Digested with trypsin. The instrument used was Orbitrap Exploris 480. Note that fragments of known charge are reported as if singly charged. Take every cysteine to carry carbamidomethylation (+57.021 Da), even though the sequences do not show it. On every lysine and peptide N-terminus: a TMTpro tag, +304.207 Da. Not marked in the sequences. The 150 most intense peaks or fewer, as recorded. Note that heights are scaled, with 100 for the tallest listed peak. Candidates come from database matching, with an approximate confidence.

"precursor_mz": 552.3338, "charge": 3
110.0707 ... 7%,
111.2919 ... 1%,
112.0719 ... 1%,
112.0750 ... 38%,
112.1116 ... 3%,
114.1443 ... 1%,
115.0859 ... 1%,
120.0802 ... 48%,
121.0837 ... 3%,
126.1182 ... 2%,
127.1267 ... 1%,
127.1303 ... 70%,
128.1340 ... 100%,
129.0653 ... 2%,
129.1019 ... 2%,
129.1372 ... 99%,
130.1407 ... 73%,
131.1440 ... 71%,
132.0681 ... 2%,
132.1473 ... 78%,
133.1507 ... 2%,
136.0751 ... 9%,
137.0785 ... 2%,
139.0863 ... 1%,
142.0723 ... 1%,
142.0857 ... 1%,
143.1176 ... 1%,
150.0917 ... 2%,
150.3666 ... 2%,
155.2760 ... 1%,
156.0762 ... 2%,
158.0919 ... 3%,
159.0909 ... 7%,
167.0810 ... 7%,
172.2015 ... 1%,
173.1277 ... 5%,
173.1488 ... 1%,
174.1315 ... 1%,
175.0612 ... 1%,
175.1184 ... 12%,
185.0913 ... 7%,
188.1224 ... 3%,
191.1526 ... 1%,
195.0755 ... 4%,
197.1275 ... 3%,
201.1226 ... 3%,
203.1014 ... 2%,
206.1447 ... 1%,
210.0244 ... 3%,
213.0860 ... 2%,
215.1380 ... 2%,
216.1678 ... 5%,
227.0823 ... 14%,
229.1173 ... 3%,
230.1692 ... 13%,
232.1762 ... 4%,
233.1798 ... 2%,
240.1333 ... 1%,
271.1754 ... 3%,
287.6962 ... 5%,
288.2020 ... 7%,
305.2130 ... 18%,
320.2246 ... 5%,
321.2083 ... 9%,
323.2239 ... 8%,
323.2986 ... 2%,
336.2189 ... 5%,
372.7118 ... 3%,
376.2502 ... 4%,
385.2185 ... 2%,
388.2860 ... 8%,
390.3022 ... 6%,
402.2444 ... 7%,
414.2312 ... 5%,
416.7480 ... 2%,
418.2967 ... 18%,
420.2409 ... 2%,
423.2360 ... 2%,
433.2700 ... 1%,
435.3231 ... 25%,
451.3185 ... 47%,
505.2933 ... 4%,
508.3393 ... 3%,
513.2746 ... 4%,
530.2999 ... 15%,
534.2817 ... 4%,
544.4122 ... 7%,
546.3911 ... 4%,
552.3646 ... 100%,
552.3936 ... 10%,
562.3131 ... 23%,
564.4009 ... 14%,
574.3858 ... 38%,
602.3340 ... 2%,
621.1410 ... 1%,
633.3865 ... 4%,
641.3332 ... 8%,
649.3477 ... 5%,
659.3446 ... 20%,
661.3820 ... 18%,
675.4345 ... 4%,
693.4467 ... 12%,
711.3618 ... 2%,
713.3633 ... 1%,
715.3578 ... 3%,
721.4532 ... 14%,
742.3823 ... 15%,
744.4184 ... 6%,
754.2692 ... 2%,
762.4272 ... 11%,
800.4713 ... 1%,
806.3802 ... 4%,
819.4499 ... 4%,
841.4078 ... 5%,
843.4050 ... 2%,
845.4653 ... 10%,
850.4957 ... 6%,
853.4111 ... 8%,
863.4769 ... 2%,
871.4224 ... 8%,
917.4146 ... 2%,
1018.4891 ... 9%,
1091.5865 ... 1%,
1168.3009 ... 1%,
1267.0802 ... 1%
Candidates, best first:
* AEGVTTVEIK, 99%
Formula: C61[13C]14H129N13[15N]4O23; Theoretical neutral mass: 1653.9798 Da; Precursor mass error: -0.2 ppm; Bonds covered: 9 of 9; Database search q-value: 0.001; Observed mass: 1653.980 Da; Order taken from the database: none
Identified fragments: y1 +K at 451.3185, y2 +I at 564.4009, y3 +E at 693.4467, b1 +A at 376.2502, b2 +E at 505.2933, b3 +G at 562.3131, b4 +V at 661.3820, b5 +T at 762.4272, b6 +T at 863.4769, b8 +VE at 1091.5865, y2-18 at 546.3911, y3-18 at 675.4345, b5-18 at 744.4184, b6-18 at 845.4653, a4 at 633.3865, whole tag at 305.2130, tag reporter at 126.1182, tag reporter at 127.1267, tag reporter at 127.1303, tag reporter at 128.1340, tag reporter at 129.1372, tag reporter at 130.1407, tag reporter at 131.1440, tag reporter at 132.1473, tag reporter at 133.1507